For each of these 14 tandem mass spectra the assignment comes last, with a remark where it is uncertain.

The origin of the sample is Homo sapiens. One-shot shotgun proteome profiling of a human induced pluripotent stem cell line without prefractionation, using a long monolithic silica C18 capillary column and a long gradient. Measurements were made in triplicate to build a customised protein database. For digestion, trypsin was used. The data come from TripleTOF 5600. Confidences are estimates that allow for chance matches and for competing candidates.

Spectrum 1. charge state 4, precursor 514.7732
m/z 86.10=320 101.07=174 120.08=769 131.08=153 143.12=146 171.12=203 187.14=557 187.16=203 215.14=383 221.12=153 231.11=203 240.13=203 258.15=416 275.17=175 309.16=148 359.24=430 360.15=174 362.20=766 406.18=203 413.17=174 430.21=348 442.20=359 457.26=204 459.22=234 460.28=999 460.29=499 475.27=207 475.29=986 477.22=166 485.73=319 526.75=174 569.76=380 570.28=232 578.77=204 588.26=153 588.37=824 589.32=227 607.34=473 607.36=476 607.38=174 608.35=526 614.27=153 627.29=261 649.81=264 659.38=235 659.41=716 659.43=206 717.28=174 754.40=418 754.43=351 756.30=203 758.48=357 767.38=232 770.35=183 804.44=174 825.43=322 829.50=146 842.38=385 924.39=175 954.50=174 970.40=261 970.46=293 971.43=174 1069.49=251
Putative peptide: TLGSHMSQQVSAAVALLSQK (confidence 0.99)
Formula: C87H150N26O29S | Explained intensity: 40% | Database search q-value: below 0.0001 | Source protein: Sal-like protein 4 (SALL4, Q9UJQ4)
Assignments: a2 at 187.14; b2 at 215.14; y2-NH3 at 258.15; y2 at 275.17; y3 at 362.20; y4 at 475.29; b9-NH3 2+ at 477.22; b9 2+ at 485.73; b10-NH3 2+ at 526.75; b11-H2O 2+ at 569.76; b11 2+ at 578.77; y5 at 588.37; b6 at 627.29; b13 2+ at 649.81; y6 at 659.41; y7 at 758.48; y8 at 829.50; b8 at 842.38; b9 at 970.46; b10 at 1069.49

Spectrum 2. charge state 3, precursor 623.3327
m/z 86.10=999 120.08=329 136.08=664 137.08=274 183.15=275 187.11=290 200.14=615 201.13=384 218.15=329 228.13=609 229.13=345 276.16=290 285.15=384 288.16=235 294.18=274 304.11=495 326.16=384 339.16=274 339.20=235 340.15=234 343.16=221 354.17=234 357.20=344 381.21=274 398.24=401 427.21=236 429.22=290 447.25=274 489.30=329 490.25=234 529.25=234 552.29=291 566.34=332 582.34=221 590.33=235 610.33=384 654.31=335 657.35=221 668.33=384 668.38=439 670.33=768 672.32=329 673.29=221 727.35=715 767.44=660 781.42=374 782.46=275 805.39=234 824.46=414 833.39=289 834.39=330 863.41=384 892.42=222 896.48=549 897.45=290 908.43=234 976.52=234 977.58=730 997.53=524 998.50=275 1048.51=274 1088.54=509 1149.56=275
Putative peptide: NLGIVSVTSTDISSLYAK (confidence 0.90)
Formula: C82H138N20O29 | Explained intensity: 19% | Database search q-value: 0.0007 | Source protein: tRNA (guanine(27)-N(2))-dimethyltransferase (TRMT1L, Q7Z2T5)
Assignments: Imm-Y at 136.08; y2 at 218.15; b2 at 228.13; y3 at 381.21; b4 at 398.24; y9-H2O 2+ at 490.25; b8-NH3 at 767.44; y8 at 896.48; y9 at 997.53

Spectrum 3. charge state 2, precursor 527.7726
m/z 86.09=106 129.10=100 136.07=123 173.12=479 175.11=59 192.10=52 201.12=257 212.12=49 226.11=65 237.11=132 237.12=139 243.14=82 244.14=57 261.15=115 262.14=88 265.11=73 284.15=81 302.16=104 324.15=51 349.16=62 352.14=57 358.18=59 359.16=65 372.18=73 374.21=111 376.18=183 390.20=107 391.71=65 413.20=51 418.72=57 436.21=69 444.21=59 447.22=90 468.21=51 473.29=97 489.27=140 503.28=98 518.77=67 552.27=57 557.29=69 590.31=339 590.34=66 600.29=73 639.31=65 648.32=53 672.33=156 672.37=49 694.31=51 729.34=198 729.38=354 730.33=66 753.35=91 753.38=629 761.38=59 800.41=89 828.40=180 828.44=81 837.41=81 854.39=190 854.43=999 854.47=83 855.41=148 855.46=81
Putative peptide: SITYSLENK (confidence 0.99)
Formula: C46H75N11O17 | Explained intensity: 49% | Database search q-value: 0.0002 | Source protein: Proteasome adapter and scaffold protein ECM29 (ECPAS, Q5VYK3)
Assignments: Imm-L/I at 86.09; Imm-Y at 136.07; a2 at 173.12; b2 at 201.12; int. TY-CO at 237.12; y4-H2O 2+ at 243.14; y2 at 261.15; int. TY at 265.11; y3 at 390.20; y7-H2O 2+ at 418.72; int. SLEN at 444.21; b4-H2O at 447.22; y4 at 503.28; prec-H2O 2+ at 518.77; b5 at 552.27; y5 at 590.31; y6 at 753.38; y7-NH3 at 837.41; y7 at 854.43

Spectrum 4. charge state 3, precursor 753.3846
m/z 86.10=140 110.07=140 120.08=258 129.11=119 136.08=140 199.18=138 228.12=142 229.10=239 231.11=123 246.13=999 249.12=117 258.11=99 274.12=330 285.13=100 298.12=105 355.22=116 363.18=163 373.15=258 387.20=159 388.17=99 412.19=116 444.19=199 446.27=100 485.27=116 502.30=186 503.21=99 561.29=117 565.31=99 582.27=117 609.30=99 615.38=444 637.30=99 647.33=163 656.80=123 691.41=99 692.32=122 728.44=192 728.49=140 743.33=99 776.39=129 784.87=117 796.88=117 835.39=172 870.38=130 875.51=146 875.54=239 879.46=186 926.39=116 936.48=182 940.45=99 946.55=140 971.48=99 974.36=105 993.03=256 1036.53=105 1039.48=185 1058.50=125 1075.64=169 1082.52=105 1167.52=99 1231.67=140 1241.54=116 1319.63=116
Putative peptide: C(+57.02)LLNTSNHSGVEAFIIQNIK (confidence 0.90)
Formula: C98H160N28O31S | Explained intensity: 33% | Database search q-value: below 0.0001 | Source protein: Glomulin (GLMN, Q92990)
Assignments: a2 at 246.13; b2 at 274.12; b3 at 387.20; y4-NH3 at 485.27; y4 at 502.30; y5 at 615.38; b12 2+ at 656.80; b13 2+ at 692.32; y7 at 875.54; y16 2+ at 879.46; y17 2+ at 936.48; y18 2+ at 993.03

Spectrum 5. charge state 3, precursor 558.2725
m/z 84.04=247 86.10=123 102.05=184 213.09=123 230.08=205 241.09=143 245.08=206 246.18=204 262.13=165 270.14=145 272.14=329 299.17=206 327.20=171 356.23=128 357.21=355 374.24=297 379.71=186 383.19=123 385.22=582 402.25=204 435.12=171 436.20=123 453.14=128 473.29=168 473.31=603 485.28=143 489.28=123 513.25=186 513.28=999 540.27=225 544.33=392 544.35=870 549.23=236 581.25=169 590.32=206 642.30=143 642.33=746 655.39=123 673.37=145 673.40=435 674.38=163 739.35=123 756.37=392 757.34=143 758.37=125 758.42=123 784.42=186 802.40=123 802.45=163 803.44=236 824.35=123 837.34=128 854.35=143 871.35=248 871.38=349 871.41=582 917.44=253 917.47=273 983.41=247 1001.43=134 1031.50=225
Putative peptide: RDIQENDEEAVQVK (confidence 0.99)
Formula: C68H113N21O28 | Explained intensity: 55% | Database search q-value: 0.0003 | Source protein: 26S proteasome non-ATPase regulatory subunit 11 (PSMD11, O00231)
Assignments: Imm-E-H2O at 84.04; Imm-L/I at 86.10; int. ND at 230.08; y2 at 246.18; b2 at 272.14; y3-NH3 at 357.21; y3 at 374.24; b3 at 385.22; b7 2+ at 436.20; y4 at 473.31; a4 at 485.28; b4 at 513.28; y5 at 544.35; b5 at 642.33; y6-H2O at 655.39; y6 at 673.40; b6-NH3 at 739.35; b6 at 756.37; y7-H2O at 784.42; b7-NH3 at 854.35; b7 at 871.38; y8 at 917.47; b8-NH3 at 983.41; y9 at 1031.50

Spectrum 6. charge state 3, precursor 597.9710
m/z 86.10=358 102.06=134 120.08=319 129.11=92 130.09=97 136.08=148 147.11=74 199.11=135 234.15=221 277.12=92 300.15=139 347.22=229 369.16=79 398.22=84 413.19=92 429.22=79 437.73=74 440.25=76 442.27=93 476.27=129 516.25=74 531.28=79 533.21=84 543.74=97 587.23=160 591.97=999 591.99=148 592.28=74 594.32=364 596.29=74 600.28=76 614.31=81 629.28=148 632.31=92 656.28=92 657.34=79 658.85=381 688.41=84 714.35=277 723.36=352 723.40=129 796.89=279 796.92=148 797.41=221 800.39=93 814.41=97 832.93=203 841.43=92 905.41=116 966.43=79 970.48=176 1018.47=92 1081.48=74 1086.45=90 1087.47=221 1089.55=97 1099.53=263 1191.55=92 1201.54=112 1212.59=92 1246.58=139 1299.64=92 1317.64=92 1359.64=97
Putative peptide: QAFEELRDDLVELSK (confidence 0.99)
Formula: C78H126N20O28 | Explained intensity: 49% | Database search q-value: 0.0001 | Source protein: Pumilio homolog 3 (PUM3, Q15397)
Assignments: Imm-L/I at 86.10; Imm-F at 120.08; y1 at 147.11; y2 at 234.15; int. FE at 277.12; y3 at 347.22; b7-NH3 2+ at 429.22; b7 2+ at 437.73; y4 at 476.27; b9-H2O 2+ at 543.74; prec-H2O 3+ at 591.97; y10 2+ at 594.32; b10-H2O 2+ at 600.28; y11 2+ at 658.85; y6 at 688.41; b12-H2O 2+ at 714.35; b12 2+ at 723.36; y13 2+ at 796.92; b14-H2O 2+ at 814.41; b9-NH3 at 1087.47; b11-NH3 at 1299.64

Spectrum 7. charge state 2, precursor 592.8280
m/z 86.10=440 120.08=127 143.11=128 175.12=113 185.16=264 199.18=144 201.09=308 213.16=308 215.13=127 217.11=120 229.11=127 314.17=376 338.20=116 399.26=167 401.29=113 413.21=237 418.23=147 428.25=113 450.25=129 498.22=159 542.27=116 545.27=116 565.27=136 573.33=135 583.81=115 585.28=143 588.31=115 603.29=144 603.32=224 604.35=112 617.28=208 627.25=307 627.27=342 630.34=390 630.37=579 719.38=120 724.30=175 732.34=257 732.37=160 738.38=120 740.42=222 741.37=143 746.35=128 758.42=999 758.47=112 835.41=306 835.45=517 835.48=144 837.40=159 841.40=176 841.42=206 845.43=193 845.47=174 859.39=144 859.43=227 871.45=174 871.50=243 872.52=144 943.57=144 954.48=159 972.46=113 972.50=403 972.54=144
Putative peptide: AELLQGGDLLR (confidence 0.99)
Formula: C51H89N15O17 | Explained intensity: 21% | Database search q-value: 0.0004 | Source protein: Vesicle transport protein SEC20 (BNIP1, Q12981)
Assignments: Imm-L/I at 86.10; y1 at 175.12; b2 at 201.09; b3 at 314.17; y3 at 401.29; y5 at 573.33; y7 at 758.42; y8 at 871.50

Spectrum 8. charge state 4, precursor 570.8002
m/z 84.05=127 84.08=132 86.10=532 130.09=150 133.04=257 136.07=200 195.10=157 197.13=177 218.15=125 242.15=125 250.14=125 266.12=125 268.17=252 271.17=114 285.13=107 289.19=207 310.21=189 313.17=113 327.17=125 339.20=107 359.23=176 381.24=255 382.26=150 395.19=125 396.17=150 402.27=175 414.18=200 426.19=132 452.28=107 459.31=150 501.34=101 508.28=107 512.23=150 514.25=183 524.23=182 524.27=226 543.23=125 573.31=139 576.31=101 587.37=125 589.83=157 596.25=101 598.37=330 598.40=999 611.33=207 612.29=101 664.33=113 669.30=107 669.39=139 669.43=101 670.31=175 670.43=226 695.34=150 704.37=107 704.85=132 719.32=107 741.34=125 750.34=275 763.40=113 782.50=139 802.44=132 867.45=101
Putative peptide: EFHQAGKPIGLC(+57.02)C(+57.02)IAPVLAAK (confidence 0.90)
Formula: C102H166N28O27S2 | Explained intensity: 42% | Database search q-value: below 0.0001 | Source protein: Glutamine amidotransferase-like class 1 domain-containing protein 3, mitochondrial (GATD3, P0DPI2)
Assignments: Imm-E-H2O at 84.05; Imm-K-NH3 at 84.08; Imm-L/I at 86.10; y1-NH3 at 130.09; Imm-C(cam) at 133.04; y2 at 218.15; int. PIG at 268.17; y3 at 289.19; b3-H2O at 396.17; y4 at 402.27; b3 at 414.18; y5 at 501.34; b4-H2O at 524.23; b10-H2O 2+ at 524.27; b11 2+ at 589.83; b5-NH3 at 596.25; y6 at 598.40; y7 at 669.43; b13-NH3 2+ at 741.34; y8 at 782.50

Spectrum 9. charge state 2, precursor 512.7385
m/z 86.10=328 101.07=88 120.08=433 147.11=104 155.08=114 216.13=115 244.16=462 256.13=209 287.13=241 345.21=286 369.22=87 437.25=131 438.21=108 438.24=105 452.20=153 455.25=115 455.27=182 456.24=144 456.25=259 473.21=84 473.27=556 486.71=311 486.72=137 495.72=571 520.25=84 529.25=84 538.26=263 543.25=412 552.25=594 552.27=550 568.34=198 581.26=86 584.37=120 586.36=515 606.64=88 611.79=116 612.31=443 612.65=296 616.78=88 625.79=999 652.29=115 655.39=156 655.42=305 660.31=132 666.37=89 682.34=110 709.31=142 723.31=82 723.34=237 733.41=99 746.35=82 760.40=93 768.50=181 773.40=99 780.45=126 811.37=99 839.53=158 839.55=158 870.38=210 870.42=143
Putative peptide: no confident match

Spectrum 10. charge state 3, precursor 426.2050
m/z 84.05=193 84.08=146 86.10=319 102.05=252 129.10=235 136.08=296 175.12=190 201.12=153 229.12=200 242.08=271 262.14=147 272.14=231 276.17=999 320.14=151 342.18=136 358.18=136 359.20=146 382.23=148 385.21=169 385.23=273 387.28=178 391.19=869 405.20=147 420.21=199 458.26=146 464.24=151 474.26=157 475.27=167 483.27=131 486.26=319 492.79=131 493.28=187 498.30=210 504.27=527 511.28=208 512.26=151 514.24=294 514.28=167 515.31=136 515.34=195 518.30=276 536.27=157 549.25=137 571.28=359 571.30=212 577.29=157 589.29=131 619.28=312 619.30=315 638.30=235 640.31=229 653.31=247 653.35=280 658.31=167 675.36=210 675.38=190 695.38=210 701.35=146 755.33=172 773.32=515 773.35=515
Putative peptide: RDLEGSDIDTR (confidence 0.90)
Formula: C50H85N17O22 | Explained intensity: 37% | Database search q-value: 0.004 | Source protein: Exportin-2 (CSE1L, P55060)
Assignments: Imm-L/I at 86.10; Imm-E at 102.05; y1 at 175.12; y2 at 276.17; y3 at 391.19; prec-H2O 3+ at 420.21; y4-H2O at 486.26; y4 at 504.27; b5 at 571.28; y5 at 619.30; b6-H2O at 640.31; b6 at 658.31; b7-H2O at 755.33; b7 at 773.35

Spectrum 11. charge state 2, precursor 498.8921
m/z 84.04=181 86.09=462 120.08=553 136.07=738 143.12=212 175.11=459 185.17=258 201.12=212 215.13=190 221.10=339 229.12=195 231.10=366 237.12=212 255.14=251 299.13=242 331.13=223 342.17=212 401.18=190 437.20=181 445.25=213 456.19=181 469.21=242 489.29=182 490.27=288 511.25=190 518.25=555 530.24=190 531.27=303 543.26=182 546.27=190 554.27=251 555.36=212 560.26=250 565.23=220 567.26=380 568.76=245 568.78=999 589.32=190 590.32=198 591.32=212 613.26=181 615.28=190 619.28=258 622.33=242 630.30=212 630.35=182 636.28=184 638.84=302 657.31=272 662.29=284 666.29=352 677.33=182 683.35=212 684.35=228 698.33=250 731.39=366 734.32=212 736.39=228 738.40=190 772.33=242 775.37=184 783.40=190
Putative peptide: unknown

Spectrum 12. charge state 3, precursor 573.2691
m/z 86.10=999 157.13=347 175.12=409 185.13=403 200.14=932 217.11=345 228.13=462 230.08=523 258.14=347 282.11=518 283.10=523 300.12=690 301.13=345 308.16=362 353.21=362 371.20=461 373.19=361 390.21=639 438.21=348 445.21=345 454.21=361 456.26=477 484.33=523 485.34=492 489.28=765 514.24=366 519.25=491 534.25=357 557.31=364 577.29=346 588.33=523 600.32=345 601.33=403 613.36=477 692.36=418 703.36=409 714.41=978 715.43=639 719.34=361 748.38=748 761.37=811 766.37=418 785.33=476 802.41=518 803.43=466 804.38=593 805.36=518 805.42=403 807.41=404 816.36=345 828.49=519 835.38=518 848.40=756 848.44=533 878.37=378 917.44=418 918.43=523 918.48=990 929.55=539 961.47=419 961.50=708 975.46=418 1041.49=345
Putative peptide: no reliable match

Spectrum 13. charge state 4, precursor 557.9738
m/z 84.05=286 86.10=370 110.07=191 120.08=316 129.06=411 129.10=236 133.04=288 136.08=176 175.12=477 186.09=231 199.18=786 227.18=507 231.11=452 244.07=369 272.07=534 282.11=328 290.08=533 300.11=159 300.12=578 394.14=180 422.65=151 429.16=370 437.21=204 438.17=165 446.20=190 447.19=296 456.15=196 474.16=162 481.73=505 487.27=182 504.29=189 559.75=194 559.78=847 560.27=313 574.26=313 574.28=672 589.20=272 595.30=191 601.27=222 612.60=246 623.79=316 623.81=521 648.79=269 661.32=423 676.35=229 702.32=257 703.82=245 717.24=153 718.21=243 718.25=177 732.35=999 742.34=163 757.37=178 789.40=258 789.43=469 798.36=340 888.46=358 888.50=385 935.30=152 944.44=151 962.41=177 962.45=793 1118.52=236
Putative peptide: unknown

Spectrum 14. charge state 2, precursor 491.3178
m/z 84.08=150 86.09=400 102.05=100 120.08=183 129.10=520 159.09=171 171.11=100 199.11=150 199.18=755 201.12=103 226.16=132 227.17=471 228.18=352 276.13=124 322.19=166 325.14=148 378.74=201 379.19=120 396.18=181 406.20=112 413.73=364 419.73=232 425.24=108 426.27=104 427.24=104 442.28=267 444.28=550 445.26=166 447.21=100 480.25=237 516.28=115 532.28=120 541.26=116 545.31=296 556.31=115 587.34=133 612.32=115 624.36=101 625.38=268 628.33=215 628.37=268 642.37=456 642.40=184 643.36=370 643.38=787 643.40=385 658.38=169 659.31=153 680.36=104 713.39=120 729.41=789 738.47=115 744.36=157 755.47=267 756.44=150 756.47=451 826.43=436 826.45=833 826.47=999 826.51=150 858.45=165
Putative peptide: none found